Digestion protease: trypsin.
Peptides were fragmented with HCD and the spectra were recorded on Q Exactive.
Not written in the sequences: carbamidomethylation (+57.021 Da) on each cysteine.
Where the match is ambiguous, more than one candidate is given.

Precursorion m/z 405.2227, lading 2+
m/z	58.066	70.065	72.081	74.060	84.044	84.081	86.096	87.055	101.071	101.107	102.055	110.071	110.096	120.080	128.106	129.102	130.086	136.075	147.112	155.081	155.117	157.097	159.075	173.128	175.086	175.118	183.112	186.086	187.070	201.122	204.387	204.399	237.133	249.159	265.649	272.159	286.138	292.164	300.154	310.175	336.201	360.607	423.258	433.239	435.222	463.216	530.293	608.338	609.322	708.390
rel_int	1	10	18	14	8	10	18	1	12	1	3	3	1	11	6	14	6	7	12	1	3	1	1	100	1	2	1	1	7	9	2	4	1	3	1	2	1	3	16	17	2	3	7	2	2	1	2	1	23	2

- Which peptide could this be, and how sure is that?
  1. TVGQ[+0.9840]LYK	98%

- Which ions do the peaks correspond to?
  y1 = 147.112; y2 = 310.175; y3 = 423.258; y5 = 609.322; y6 = 708.390; b2 = 201.122; y1-H2O = 129.102; y1-NH3 = 130.086; y2-H2O = 292.164; b2-H2O = 183.112; a1 = 74.060; a2 = 173.128; internal VG = 157.097; internal GQ[+0.9840]-CO = 159.075; internal GQ[+0.9840] = 187.070; internal VGQ[+0.9840] = 286.138; internal GQ[+0.9840]L = 300.154; internal GQ[+0.9840]LY = 463.216; Imm-V = 72.081; Imm-K-NH3 = 84.081; Imm-L/I = 86.096; Imm-K = 101.107; Imm-Y = 136.075